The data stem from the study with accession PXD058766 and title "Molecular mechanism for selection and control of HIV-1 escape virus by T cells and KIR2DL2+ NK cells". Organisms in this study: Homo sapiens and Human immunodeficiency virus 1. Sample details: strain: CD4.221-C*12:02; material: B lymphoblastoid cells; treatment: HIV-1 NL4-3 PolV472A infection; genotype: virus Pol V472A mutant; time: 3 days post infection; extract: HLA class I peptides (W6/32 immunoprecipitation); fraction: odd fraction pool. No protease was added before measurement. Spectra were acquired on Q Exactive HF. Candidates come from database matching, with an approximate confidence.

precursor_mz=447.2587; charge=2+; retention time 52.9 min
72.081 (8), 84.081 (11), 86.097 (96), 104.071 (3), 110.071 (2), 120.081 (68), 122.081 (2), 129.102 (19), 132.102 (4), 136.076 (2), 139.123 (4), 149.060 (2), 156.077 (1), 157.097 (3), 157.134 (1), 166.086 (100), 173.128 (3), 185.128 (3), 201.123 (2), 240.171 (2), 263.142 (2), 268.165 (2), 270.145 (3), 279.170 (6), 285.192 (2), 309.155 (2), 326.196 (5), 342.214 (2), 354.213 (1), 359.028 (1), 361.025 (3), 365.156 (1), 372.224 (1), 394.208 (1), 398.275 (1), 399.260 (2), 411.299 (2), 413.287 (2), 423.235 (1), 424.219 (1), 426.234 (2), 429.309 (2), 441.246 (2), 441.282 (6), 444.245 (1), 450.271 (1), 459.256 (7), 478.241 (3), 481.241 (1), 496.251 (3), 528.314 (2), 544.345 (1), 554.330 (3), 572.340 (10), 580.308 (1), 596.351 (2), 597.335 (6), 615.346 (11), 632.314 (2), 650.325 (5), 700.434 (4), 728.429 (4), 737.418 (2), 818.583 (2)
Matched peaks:
Imm-V 72.081
Imm-K-NH3 84.081
Imm-L/I 86.097
Imm-F 120.081
a2 129.102
b2 157.097
y1 166.086
internal-SL-CO 173.128
internal-SL 201.123
b3-NH3 268.165
y2 279.170
b3 285.192
b4 342.214
internal-KGVS 372.224
a5 413.287
b5 441.282
b6 528.314
b7-H2O 597.335
b7 615.346
a8 700.434
b8 728.429
y7 737.418
Ranking: {"GVKGVSSLF": "99%"}
Mods: none
Monoisotopic mass: 892.5018 Da
Error: +1.2 ppm
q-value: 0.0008
Measured neutral mass: 892.503 Da
Stretches of unproven order: G1-V2